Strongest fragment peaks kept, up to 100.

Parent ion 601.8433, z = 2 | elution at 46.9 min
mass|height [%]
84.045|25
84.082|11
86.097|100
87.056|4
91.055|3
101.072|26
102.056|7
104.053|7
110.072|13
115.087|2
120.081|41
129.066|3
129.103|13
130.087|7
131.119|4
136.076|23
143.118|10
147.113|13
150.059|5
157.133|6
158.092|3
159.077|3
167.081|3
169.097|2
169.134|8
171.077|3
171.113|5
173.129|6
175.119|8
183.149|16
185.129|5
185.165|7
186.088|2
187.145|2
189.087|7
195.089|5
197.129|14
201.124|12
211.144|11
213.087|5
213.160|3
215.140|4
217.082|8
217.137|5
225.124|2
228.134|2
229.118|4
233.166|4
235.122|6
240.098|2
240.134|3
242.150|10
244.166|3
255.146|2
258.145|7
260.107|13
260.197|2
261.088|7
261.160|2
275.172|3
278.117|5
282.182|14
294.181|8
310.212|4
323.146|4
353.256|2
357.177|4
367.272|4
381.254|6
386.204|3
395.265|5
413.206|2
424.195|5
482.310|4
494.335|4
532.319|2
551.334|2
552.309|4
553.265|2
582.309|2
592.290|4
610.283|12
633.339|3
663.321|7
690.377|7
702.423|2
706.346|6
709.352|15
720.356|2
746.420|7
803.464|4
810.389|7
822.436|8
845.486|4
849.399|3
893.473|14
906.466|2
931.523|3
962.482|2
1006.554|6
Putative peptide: VPLAIVGGSDFK (99%)
Chemical formula: C56H91N13O16 | Theoretical neutral mass: 1201.6707 Da | Mass error: +1.1 ppm | Cleavages seen: 9 of 11 | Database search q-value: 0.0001 | Measured neutral mass: 1201.672 Da
Fragment annotation: 84.082 Imm-K-NH3, 86.097 Imm-L/I, 120.081 Imm-F, 129.103 y1-H2O, 130.087 y1-NH3, 147.113 y1, 169.134 a2, 197.129 b2, 282.182 int. PLA, 294.181 y2, 310.212 b3, 353.256 a4, 381.254 b4, 395.265 int. PLAI, 494.335 b5, 552.309 y11²⁺, 553.265 y5, 610.283 y6, 709.352 y7, 822.436 y8, 893.473 y9, 1006.554 y10
Likely co-fragmented peptide: SEITVNAQLEQSTEQK, charge 3, m/z 602.30; its peaks: 217.082 b2, 275.172 y2, 592.290 y5, 720.356 y6, 849.399 y7, 962.482 y8

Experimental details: Proteins were subjected to digestion with trypsin. Fragmentation: HCD.